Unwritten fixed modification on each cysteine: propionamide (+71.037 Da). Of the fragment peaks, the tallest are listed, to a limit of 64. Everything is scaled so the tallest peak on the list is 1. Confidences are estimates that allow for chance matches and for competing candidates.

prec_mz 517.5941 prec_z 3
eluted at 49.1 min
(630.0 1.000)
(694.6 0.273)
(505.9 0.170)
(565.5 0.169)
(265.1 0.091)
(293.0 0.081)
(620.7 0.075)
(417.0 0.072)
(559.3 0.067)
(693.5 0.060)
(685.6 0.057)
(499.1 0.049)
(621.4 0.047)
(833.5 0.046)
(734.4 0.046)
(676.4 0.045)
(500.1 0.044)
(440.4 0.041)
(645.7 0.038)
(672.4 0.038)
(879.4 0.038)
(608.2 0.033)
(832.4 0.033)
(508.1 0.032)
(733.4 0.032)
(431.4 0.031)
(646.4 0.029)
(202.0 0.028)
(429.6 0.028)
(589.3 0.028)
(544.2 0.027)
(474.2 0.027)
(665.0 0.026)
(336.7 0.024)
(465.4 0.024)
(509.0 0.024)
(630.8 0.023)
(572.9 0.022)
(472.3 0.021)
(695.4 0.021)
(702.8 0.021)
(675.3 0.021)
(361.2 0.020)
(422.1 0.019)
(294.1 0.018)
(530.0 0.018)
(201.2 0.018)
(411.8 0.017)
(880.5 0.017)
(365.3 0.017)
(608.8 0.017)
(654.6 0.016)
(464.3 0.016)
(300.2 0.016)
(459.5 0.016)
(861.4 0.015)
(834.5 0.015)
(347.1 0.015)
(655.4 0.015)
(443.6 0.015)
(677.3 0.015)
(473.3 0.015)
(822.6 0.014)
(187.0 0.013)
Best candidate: LESNDLGEQTGLFK
Confidence: 0.99
PTMs: none | Formula: C67H107N17O25 | Precursor mass error: -1.2 ppm | Intensity explained: 16% | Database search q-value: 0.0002 | Measured neutral mass: 1549.760 Da
Fragment matches: y8++ = 440.4; b10++ = 544.2; b5 = 559.3; y5 = 565.5; b11++ = 572.9; b6 = 672.4; y6-NH3 = 676.4; y6-NH3 iso1 = 677.3; y6 = 693.5; b13++ = 702.8; y8 = 879.4; y8 iso1 = 880.5

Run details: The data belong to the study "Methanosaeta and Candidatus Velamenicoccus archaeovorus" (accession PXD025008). Sample details: run type: fraction series; organism: Methanosaeta and Candidatus Velamenicoccus archaeovorus (enrichment culture); material: cells; medium: methanogenic medium with limonene as carbon source; extract: 10 000 S pellet (10kS cells); fraction: gel slice 02. The proteins underwent trypsin digestion. These are CID spectra acquired on LTQ Orbitrap Velos. Fragments were measured at unit resolution, so match them within 0.5 m/z.